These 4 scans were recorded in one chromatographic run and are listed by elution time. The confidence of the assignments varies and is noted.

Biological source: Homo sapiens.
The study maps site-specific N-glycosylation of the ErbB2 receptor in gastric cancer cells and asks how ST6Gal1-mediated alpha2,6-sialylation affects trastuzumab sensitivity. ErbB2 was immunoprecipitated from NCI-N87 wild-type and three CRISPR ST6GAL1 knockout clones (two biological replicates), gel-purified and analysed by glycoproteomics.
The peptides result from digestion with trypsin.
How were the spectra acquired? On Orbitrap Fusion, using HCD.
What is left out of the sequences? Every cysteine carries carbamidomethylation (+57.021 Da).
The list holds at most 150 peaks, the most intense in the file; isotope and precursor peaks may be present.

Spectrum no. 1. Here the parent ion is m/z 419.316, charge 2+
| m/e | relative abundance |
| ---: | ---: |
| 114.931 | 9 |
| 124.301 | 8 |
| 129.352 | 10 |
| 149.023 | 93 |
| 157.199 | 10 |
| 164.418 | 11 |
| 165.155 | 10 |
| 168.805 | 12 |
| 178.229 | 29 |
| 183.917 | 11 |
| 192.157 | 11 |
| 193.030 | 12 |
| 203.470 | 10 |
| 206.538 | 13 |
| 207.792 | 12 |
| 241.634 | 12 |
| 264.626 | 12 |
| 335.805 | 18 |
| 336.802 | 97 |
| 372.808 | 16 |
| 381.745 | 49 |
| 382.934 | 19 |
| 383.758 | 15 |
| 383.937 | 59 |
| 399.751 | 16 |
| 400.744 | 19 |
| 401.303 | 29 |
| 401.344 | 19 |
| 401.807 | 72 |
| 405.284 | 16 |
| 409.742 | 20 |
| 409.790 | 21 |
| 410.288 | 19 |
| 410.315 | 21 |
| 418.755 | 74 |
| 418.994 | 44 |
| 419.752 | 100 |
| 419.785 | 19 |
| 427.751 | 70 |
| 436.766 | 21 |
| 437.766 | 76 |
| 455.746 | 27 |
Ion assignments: nothing assigned
Sequence: not identified

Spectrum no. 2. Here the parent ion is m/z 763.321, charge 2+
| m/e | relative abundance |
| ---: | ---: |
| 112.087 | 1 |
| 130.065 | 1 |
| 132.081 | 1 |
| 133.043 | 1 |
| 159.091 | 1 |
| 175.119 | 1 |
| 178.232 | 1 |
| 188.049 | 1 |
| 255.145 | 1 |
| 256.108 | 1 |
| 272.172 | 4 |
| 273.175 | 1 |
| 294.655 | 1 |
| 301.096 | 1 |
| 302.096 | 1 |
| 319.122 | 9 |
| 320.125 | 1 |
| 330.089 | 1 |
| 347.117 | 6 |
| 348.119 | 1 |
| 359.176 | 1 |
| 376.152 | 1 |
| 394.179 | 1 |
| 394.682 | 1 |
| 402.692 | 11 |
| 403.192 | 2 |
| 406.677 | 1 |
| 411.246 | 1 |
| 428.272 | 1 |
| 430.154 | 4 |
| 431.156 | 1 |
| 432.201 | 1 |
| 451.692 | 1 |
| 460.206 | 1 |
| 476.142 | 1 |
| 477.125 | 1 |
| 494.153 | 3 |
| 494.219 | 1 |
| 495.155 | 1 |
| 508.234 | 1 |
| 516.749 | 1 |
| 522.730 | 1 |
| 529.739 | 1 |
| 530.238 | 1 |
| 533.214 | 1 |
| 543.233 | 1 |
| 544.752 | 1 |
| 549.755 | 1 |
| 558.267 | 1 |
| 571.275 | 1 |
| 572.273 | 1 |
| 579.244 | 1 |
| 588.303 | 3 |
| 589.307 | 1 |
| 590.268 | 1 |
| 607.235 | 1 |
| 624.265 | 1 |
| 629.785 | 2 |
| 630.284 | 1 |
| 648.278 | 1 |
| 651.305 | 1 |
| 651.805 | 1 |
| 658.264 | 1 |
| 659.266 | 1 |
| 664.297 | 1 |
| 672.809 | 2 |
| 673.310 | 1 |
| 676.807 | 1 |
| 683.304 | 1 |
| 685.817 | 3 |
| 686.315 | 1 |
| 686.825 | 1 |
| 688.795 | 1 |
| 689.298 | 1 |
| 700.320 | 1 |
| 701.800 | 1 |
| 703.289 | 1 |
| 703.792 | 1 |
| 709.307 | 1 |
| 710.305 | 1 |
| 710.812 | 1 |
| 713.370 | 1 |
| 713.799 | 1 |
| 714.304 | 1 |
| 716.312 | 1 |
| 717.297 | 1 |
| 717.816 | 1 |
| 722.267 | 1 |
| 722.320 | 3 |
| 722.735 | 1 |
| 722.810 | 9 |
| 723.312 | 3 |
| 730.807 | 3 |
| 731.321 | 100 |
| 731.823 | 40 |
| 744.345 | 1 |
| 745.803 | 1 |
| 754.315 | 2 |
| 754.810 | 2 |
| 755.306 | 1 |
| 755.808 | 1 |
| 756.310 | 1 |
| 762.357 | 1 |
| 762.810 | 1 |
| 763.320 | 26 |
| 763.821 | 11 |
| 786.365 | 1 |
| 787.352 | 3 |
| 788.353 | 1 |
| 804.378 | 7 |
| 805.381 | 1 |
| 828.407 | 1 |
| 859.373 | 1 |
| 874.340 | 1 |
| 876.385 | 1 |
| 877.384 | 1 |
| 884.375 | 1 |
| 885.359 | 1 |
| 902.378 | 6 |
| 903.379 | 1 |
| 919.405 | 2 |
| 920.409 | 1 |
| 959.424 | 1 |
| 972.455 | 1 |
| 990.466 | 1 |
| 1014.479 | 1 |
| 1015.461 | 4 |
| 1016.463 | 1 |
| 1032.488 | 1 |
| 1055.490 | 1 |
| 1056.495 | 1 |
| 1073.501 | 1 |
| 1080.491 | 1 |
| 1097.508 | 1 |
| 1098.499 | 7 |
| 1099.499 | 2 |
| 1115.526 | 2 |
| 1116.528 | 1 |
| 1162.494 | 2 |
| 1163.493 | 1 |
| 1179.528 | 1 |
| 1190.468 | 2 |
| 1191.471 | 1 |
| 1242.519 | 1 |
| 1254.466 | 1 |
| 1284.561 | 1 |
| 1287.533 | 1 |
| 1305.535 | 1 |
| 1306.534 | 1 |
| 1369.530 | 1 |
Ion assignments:
| m/z | ion |
|---|---|
| 731.321 | p-CH4SO++ |
| 731.823 | p-CH4SO++ isotope |
| 763.320 | p++ |
| 763.821 | p++ isotope |
| 402.692 | y6++ |
| 319.122 | a2 |
| 804.378 | y6 |
| 347.117 | b2 |
| 902.378 | y7-NH3 |
| 272.172 | y2 |
| 430.154 | b3-CH4SO |
| 1015.461 | y8-NH3 |
| 787.352 | y6-NH3 |
| 588.303 | y4 |
| 494.153 | b3 |
| 1115.526 | y9-CH4SO |
| 754.315 | p-H2O++ |
| 754.810 | p-H2O++ isotope |
| 919.405 | y7 |
| 403.192 | y6++ isotope |
| 1162.494 | y9-NH3 |
| 1190.468 | b9-CH4SO |
| 805.381 | y6 isotope |
| 658.264 | b5-CH4SO |
| 903.379 | y7-NH3 isotope |
| 571.275 | y4-NH3 |
| 651.305 | y10-CH4SO++ |
| 755.808 | p-H2O++ 3rd isotope |
| 700.320 | y5-NH3 |
| 558.267 | y9-CH4SO++ |
| 1032.488 | y8 |
| 516.749 | y8++ |
| 1016.463 | y8-NH3 isotope |
| 788.353 | y6-NH3 isotope |
| 755.306 | p-H2O++ 2nd isotope |
| 175.119 | y1 |
| 133.043 | a1 |
| 1116.528 | y9-CH4SO isotope |
| 320.125 | a2 isotope |
| 683.304 | y10++ |
| 1179.528 | y9 |
| 1163.493 | y9-NH3 isotope |
| 348.119 | b2 isotope |
| 460.206 | y7++ |
| 533.214 | int. SECR |
| 476.142 | b3-H2O |
| 428.272 | y3 |
| 431.156 | b3-CH4SO isotope |
| 411.246 | y3-NH3 |
| 722.267 | b5 |
| 1254.466 | b9 |
| 874.340 | b7-CH4SO |
| 394.179 | y6-NH3++ |
| 1014.479 | y8-H2O |
| 786.365 | y6-H2O |
| 1191.471 | b9-CH4SO isotope |
| 255.145 | y2-NH3 |
| 451.692 | y7-NH3++ |
| 159.091 | Imm-W |
| 394.682 | y6-NH3++ isotope |
| 590.268 | y9++ |
| 359.176 | y5++ |
| 659.266 | b5-CH4SO isotope |
| 920.409 | y7 isotope |
| 495.155 | b3 isotope |
| 651.805 | y10-CH4SO++ isotope |
| 543.233 | int. ECRP |
| 112.087 | Imm-R-NH3 |
| 508.234 | y8-NH3++ |
| 273.175 | y2 isotope |
| 572.273 | y4-NH3 isotope |
| 607.235 | b4 |
| 589.307 | y4 isotope |
| 376.152 | int. M[+15.9949]ID |
| 579.244 | a4 |
Sequence: CWM[+15.9949]IDSECRPR - 0.99
Modifications: oxidation on M3 | Bonds covered: 10 of 10 | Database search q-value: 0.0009 | Organism: Homo sapiens | Order taken from the database: none

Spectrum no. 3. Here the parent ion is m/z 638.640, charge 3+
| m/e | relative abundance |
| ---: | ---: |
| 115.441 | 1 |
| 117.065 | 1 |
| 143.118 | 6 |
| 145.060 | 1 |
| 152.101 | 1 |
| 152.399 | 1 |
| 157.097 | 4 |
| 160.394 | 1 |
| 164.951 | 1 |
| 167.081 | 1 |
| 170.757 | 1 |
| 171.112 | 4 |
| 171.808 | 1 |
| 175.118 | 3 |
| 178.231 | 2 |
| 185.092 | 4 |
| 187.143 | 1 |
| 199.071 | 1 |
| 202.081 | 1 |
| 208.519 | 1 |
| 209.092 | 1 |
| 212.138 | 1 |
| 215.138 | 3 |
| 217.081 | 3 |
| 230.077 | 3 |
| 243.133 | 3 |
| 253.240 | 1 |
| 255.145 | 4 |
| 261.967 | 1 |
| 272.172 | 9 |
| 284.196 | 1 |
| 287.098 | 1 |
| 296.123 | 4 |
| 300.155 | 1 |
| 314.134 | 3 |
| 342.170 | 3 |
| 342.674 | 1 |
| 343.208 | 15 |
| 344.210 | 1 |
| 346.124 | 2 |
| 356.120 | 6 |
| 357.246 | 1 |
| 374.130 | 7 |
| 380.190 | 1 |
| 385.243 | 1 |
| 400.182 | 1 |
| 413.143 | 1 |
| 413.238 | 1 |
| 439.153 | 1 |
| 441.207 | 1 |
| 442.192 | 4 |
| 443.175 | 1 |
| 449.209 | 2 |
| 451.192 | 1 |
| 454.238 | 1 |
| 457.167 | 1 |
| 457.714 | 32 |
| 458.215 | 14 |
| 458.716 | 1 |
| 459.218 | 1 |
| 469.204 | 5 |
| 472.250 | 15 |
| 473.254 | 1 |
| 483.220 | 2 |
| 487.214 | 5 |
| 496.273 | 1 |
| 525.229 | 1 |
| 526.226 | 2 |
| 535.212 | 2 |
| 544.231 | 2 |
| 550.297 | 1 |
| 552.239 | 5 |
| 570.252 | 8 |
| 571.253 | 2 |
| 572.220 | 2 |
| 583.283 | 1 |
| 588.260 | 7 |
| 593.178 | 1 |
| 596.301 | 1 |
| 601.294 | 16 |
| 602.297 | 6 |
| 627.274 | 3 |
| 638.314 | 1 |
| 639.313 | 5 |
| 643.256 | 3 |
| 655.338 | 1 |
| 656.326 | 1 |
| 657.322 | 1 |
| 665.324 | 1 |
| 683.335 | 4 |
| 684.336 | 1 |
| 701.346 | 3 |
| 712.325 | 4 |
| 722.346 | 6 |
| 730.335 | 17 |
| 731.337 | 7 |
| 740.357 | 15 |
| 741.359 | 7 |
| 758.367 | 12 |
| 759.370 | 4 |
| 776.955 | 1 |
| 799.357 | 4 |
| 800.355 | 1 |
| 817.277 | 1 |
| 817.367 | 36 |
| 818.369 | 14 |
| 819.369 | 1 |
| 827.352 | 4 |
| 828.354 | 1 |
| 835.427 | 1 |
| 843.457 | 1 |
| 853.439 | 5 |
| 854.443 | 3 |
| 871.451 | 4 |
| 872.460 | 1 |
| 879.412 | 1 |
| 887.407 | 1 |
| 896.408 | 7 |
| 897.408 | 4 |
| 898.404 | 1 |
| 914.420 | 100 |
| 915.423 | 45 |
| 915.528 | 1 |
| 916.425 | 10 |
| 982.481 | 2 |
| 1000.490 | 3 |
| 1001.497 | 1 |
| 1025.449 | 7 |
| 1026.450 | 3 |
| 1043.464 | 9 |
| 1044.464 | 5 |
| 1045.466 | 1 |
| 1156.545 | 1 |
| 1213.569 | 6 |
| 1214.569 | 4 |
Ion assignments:
| m/z | ion |
|---|---|
| 914.420 | y8 |
| 915.423 | y8 isotope |
| 817.367 | y7 |
| 457.714 | y8++ |
| 730.335 | y6 |
| 601.294 | y5 |
| 343.208 | y3 |
| 472.250 | y4 |
| 740.357 | b9-H2O |
| 458.215 | y8++ isotope |
| 818.369 | y7 isotope |
| 758.367 | b9 |
| 916.425 | y8 2nd isotope |
| 272.172 | y2 |
| 1043.464 | y9 |
| 570.252 | b7-H2O |
| 731.337 | y6 isotope |
| 374.130 | b5 |
| 896.408 | y8-H2O |
| 741.359 | b9-H2O isotope |
| 588.260 | b7 |
| 1025.449 | y9-H2O |
| 1213.569 | y11 |
| 143.118 | int. LG-CO |
| 356.120 | b5-H2O |
| 602.297 | y5 isotope |
| 1044.464 | y9 isotope |
| 487.214 | b6 |
| 469.204 | b6-H2O |
| 853.439 | b10-H2O |
| 759.370 | b9 isotope |
| 171.112 | int. LG |
| 255.145 | y2-NH3 |
| 1214.569 | y11 isotope |
| 185.092 | int. PS |
| 799.357 | y7-H2O |
| 296.123 | int. EPS-H2O |
| 683.335 | b8-H2O |
| 157.097 | int. PS-CO |
| 897.408 | y8-H2O isotope |
| 712.325 | y6-H2O |
| 871.451 | b10 |
| 854.443 | b10-H2O isotope |
| 243.133 | int. LE |
| 643.256 | int. PSEEEA |
| 217.081 | int. SE |
| 175.118 | y1 |
| 1000.490 | b11 |
| 215.138 | int. LT |
| 701.346 | b8 |
| 1026.450 | y9-H2O isotope |
| 230.077 | int. GGD |
| 314.134 | int. EPS |
| 572.220 | int. PSEEE |
| 982.481 | b11-H2O |
| 346.124 | int. SEE |
| 571.253 | b7-H2O isotope |
| 473.254 | y4 isotope |
| 872.460 | b10 isotope |
| 145.060 | b2 |
| 287.098 | int. GGGD |
| 385.243 | int. LTLG |
| 454.238 | y4-H2O |
| 843.457 | a10 |
| 443.175 | int. EPSE |
| 800.355 | y7-H2O isotope |
| 459.218 | a6 |
| 583.283 | y5-H2O |
| 400.182 | y7-H2O++ |
| 413.238 | int. LGLE |
| 898.404 | y8-H2O 2nd isotope |
| 1156.545 | y10 |
| 284.196 | int. LGL |
| 344.210 | y3 isotope |
| 1045.466 | y9 2nd isotope |
| 819.369 | y7 2nd isotope |
| 187.143 | int. LT-CO |
| 458.716 | y8++ 2nd isotope |
| 684.336 | b8-H2O isotope |
| 167.081 | int. PS-H2O |
| 1001.497 | b11 isotope |
| 300.155 | int. GLE |
| 199.071 | int. SE-H2O |
| 202.081 | b3 |
| 117.065 | a2 |
Sequence: SGGGDLTLGLEPSEEEAPR - 0.99
Modifications: none | Bonds covered: 16 of 18 | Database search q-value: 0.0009 | Organism: Homo sapiens | Order taken from the database: S1-G2, G4-D5

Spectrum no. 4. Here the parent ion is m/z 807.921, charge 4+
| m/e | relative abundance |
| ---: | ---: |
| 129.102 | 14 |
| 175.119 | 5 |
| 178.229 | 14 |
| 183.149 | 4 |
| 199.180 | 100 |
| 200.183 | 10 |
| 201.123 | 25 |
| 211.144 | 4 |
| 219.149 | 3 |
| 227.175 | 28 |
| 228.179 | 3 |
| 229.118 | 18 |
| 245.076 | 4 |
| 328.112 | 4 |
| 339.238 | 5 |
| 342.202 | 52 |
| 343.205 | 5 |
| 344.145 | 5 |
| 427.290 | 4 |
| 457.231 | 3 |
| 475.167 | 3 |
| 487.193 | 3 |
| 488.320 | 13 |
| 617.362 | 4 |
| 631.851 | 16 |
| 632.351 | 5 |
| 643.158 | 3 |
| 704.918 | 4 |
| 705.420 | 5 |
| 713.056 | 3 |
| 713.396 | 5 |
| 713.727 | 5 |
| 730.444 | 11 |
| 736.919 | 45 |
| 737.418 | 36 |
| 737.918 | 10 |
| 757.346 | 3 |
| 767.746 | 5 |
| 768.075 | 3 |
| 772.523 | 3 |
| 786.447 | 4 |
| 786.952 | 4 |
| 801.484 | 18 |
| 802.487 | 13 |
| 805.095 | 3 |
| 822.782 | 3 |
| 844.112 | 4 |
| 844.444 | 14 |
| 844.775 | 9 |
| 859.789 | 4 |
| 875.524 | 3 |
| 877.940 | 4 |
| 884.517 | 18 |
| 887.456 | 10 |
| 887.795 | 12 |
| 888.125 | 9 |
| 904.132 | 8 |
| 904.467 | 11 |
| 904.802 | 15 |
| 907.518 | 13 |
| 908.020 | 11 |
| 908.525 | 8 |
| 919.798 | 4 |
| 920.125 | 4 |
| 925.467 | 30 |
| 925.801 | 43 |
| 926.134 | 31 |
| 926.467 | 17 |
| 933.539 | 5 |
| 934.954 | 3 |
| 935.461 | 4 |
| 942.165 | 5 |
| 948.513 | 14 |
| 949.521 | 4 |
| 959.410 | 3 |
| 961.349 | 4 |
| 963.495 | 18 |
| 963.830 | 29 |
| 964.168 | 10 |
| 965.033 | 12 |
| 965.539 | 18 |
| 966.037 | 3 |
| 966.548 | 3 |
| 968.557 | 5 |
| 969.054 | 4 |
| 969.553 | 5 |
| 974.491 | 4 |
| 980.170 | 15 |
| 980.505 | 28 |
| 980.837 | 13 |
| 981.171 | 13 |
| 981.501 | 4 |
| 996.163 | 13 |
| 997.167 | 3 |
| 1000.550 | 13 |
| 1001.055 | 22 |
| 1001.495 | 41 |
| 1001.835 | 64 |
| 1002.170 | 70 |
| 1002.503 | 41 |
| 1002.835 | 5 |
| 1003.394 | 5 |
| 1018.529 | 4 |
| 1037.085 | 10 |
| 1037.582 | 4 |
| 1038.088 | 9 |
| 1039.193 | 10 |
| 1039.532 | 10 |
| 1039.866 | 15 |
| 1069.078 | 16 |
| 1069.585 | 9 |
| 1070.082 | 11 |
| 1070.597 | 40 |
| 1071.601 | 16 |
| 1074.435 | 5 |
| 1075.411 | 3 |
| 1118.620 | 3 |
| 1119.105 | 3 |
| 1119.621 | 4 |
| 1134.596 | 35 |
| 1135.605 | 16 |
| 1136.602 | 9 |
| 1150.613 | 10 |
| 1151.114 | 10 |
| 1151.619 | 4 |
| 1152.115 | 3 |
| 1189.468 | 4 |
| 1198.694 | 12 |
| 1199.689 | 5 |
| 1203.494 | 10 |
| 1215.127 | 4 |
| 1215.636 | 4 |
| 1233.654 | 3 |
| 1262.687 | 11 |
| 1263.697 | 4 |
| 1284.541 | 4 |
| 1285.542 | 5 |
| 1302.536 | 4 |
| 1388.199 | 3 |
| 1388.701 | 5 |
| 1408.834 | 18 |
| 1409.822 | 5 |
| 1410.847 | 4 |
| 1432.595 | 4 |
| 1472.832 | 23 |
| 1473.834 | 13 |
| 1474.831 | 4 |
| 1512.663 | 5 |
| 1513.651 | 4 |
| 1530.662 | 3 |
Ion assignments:
| m/z | ion |
|---|---|
| 199.180 | a2 |
| 1002.170 | y26+++ 2nd isotope |
| 1001.835 | y26+++ isotope |
| 342.202 | b3 |
| 736.919 | y12++ |
| 925.801 | y24+++ isotope |
| 1002.503 | y26+++ 3rd isotope |
| 1001.495 | y26+++ |
| 1070.597 | y9-CH4SO |
| 737.418 | y12++ isotope |
| 1134.596 | y9 |
| 926.134 | y24+++ 2nd isotope |
| 925.467 | y24+++ |
| 227.175 | b2 |
| 201.123 | int. SI |
| 1472.832 | y12 |
| 1001.055 | y18++ isotope |
| 801.484 | y7 |
| 229.118 | int. LD |
| 884.517 | y8-CH4SO |
| 965.539 | y17++ isotope |
| 1408.834 | y12-CH4SO |
| 926.467 | y24+++ 3rd isotope |
| 1135.605 | y9 isotope |
| 1071.601 | y9-CH4SO isotope |
| 1069.078 | y19++ |
| 631.851 | y10++ |
| 1039.866 | y27+++ 2nd isotope |
| 948.513 | y8 |
| 1000.550 | y18++ |
| 802.487 | y7 isotope |
| 1473.834 | y12 isotope |
| 488.320 | y4 |
| 907.518 | y16++ |
| 1198.694 | y10-CH4SO |
| 965.033 | y17++ |
| 908.020 | y16++ isotope |
| 1070.082 | y19++ 2nd isotope |
| 1262.687 | y10 |
| 730.444 | y6 |
| 1039.193 | y27+++ |
| 737.918 | y12++ 2nd isotope |
| 200.183 | a2 isotope |
| 1151.114 | y20++ isotope |
| 1150.613 | y20++ |
| 1039.532 | y27+++ isotope |
| 1037.085 | y19-CH4SO++ |
| 1069.585 | y19++ isotope |
| 1038.088 | y19-CH4SO++ 2nd isotope |
| 1136.602 | y9 2nd isotope |
| 908.525 | y16++ 2nd isotope |
| 339.238 | int. PIK |
| 175.119 | y1 |
| 344.145 | int. DID |
| 713.396 | y19+++ isotope |
| 968.557 | y18-CH4SO++ |
| 343.205 | b3 isotope |
| 705.420 | y12-CH4SO++ isotope |
| 713.727 | y19+++ 2nd isotope |
| 969.553 | y18-CH4SO++ 2nd isotope |
| 632.351 | y10++ isotope |
| 1199.689 | y10-CH4SO isotope |
| 786.952 | y13++ isotope |
| 245.076 | int. DE |
| 949.521 | y8 isotope |
| 1037.582 | y19-CH4SO++ isotope |
| 1215.636 | y21++ isotope |
| 704.918 | y12-CH4SO++ |
| 211.144 | int. PI |
| 183.149 | int. PI-CO |
| 1474.831 | y12 2nd isotope |
| 1263.697 | y10 isotope |
| 969.054 | y18-CH4SO++ isotope |
| 617.362 | y5 |
| 1151.619 | y20++ 2nd isotope |
| 786.447 | y13++ |
| 844.112 | y22+++ |
| 1215.127 | y21++ |
| 966.037 | y17++ 2nd isotope |
| 457.231 | int. LDID |
| 1118.620 | y20-CH4SO++ |
| 875.524 | y16-CH4SO++ |
| 228.179 | b2 isotope |
| 487.193 | int. YHAD |
| 1152.115 | y20++ 3rd isotope |
| 713.056 | y19+++ |
| 475.167 | int. DETE |
Sequence: LLDIDETEYHADGGKVPIKWM[+15.9949]ALESILR - 0.99
Modifications: oxidation on M21 | Bonds covered: 21 of 27 | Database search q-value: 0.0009 | Organism: Homo sapiens | Order taken from the database: D5-E6, G13-K15, P17-I18, S25-L27